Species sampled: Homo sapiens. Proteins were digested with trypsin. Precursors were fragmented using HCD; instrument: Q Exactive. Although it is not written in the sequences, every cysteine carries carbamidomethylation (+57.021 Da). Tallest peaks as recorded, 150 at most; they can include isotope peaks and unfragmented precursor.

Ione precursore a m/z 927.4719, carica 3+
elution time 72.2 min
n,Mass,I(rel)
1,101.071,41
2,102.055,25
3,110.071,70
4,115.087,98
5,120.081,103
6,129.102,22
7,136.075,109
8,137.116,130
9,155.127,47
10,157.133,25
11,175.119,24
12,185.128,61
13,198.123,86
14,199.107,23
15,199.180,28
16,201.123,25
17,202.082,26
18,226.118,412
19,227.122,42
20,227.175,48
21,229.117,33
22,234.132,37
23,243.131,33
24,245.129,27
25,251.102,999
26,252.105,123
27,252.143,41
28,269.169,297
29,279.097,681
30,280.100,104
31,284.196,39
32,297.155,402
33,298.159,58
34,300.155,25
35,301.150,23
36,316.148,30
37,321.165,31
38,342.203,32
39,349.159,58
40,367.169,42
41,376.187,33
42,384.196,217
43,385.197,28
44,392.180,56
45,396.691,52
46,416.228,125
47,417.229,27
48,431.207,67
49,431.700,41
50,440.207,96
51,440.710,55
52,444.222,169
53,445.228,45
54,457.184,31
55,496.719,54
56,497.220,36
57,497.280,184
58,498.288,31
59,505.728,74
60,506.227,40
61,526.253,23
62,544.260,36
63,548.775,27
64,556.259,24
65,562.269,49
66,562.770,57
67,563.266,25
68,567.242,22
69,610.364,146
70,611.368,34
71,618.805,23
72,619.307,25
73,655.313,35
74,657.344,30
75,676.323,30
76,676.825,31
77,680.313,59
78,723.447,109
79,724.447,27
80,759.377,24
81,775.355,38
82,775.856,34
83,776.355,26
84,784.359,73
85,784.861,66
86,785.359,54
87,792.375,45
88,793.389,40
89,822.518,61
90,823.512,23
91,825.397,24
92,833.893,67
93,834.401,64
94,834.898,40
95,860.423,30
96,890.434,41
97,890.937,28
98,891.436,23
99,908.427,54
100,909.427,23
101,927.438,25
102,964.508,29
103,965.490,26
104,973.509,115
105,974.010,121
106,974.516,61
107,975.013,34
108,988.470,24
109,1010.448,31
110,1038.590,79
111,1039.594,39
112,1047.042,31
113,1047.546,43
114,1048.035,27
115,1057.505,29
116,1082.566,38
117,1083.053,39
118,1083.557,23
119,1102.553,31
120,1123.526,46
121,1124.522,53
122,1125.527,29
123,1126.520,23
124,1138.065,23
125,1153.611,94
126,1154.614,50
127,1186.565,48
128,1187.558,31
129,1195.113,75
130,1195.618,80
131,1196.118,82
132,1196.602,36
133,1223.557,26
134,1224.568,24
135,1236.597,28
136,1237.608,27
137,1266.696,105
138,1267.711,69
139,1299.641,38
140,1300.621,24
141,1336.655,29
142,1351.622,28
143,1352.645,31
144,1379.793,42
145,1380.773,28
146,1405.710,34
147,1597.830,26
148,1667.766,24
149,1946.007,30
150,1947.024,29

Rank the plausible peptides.
#1 DYIPQAFPGGHSMILDSEVLLIDNK[Label:13C(6)15N(2)]: 0.99

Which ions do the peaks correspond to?
y1 at 155.127, y2 at 269.169, y3 at 384.196, y4 at 497.280, y5 at 610.364, y6 at 723.447, y7 at 822.518, y9 at 1038.590, y10 at 1153.611, y11 at 1266.696, y12 at 1379.793, y18 at 1946.007, y18^2 at 973.509, y19^2 at 1047.042, y20^2 at 1082.566, y22^2 at 1195.113, b2 at 279.097, b3 at 392.180, y1-H2O at 137.116, y2-NH3 at 252.143, y3-NH3 at 367.169, y18-H2O^2 at 964.508, a2 at 251.102, internal PQ-CO at 198.123, internal IL-CO at 199.180, internal LD-CO at 201.123, internal PQ at 226.118, internal IL at 227.175, internal LD at 229.117, internal FP at 245.129, internal PQA at 297.155, internal LDS at 316.148, internal ILD at 342.203, internal PGGH at 349.159, internal PQAF at 444.222, imm Q at 101.071, imm E at 102.055, imm H at 110.071, imm F at 120.081, imm Y at 136.075, internal PQ iso1 at 227.122, a2 iso1 at 252.105, b2 iso1 at 280.100, internal PQA iso1 at 298.159, y3 iso1 at 385.197, internal PQAF iso1 at 445.228, y5 iso1 at 611.368, y6 iso1 at 724.447, y18^2 iso1 at 974.010, y18^2 iso2 at 974.516, y18^2 iso3 at 975.013, y9 iso1 at 1039.594, y19^2 iso1 at 1047.546, y10 iso1 at 1154.614, y22^2 iso1 at 1195.618, y22^2 iso2 at 1196.118, y18 iso1 at 1947.024

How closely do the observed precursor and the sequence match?
The calculated m/z equals 927.4733; accordingly, the error equals -1.6 ppm.

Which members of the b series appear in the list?
b2 and b3.

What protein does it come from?
DNA ligase 3 (LIG3, P49916), residues 543 to 567.